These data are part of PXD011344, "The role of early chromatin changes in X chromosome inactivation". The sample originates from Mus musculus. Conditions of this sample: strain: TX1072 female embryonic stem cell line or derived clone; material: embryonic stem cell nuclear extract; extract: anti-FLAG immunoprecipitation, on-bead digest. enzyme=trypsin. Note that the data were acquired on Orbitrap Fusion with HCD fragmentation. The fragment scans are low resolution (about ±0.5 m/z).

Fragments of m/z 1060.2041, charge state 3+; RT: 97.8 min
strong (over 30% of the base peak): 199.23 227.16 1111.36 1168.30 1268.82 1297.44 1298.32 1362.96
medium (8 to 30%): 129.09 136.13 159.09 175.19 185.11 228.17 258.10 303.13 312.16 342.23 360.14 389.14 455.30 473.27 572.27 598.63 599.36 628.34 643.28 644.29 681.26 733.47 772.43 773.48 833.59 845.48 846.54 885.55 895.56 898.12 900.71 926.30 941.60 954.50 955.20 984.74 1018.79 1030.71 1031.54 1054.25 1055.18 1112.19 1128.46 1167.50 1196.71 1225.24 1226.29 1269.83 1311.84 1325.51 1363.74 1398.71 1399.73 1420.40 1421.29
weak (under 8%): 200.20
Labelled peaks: 175.19: y1 +R, 360.14: y3 +QG, 681.26: y6 +ACF, 895.56: y8 +TL, 833.59: y15^2, 898.12: y16^2 +E, 599.36: y16^3, 954.50: y17^2 +I, 1018.79: y18^2 +Q, 1111.36: y20^2 +NA, 1167.50: y21^2 +I, 1225.24: y22^2 +D, 1268.82: y23^2 +S, 1297.44: y24^2 +G, 1362.96: y25^2 +M, 1420.40: y26^2 +D, 227.16: b2 +LL, 455.30: b4 +LD, 643.28: b6 +MG, 845.48: b8 +SD, 342.23: y3-H2O, 199.23: a2, 312.16: a3
Best candidate: LLLDMGSDINAQIETNRNTALTLACFQGR, probability 99%
Monoisotopic mass: 3177.5911 Da | Error: -0.2 ppm | Explained intensity: 48% | Backbone bonds with an ion: 16 of 28 | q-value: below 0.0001 | Measured neutral mass: 3177.590 Da | Stretches of unproven order: N10-A11, T15-L21, T22-L23, A24-F26, Q27-G28